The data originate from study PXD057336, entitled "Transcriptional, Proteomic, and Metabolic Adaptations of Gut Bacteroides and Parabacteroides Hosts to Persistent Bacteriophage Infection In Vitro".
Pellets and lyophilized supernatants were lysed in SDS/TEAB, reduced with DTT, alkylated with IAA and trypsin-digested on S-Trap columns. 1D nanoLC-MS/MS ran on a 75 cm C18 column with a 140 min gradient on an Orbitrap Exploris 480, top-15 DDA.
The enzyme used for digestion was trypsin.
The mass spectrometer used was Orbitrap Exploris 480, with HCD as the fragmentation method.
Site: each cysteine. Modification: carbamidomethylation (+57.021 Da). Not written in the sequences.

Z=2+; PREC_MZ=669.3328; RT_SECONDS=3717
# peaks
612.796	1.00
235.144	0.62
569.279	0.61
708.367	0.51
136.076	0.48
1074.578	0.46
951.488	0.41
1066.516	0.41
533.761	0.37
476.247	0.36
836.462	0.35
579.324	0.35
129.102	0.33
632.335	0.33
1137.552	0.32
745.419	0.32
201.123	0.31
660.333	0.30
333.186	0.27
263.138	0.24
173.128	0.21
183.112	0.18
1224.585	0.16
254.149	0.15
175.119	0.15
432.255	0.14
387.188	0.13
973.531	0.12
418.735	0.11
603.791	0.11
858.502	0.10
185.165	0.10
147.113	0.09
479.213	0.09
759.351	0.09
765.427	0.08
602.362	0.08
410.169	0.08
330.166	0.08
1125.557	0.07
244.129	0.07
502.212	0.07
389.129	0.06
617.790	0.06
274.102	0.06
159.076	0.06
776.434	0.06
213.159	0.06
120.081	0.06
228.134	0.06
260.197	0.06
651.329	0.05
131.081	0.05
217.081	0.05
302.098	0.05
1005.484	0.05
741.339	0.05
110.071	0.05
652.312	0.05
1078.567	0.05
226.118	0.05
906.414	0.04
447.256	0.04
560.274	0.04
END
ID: ISAIM(+15.99)AGEGM(+15.99)LGR, outside chance; alternatively IASIM(+15.99)AGEGM(+15.99)LGR, outside chance
These differ by one swap of neighbours.
Fragment matches, assuming the first: a2 = 173.128 | y1 = 175.119 | b2-H2O = 183.112 | b2 = 201.123 | b3-H2O = 254.149 | y10++ = 533.761 | y11-H2O++ = 560.274 | y11++ = 569.279 | y12-H2O++ = 603.791 | y12++ = 612.796 | y10 = 1066.516 | y11 = 1137.552 | y12 = 1224.585